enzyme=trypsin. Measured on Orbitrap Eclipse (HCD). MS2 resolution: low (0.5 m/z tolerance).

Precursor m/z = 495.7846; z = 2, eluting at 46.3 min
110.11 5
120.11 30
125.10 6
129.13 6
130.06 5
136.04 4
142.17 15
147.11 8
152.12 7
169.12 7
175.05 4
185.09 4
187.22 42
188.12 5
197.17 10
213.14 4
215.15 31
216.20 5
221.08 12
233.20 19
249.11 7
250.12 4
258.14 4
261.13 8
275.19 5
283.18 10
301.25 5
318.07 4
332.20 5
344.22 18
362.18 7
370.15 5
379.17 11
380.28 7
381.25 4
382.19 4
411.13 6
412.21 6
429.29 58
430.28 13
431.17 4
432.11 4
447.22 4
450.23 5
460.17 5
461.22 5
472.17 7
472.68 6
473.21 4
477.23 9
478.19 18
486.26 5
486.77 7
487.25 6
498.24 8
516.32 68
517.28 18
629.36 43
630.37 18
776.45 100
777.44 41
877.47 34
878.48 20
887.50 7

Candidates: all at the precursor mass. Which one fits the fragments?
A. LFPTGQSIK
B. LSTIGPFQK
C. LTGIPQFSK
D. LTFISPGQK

D = LTFISPGQK.

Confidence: 99%
Annotation: 147.11: y(1), 275.19: y(2), 332.20: y(3), 429.29: y(4), 516.32: y(5), 629.36: y(6), 776.45: y(7), 877.47: y(8), 215.15: b(2), 362.18: b(3), 129.13: y(1)-H2O, 258.14: y(2)-NH3, 412.21: y(4)-NH3, 498.24: y(5)-H2O, 197.17: b(2)-H2O, 344.22: b(3)-H2O, 187.22: a(2), 120.11: immonium F, 430.28: y(4) iso1, 517.28: y(5) iso1, 630.37: y(6) iso1, 777.44: y(7) iso1, 878.48: y(8) iso1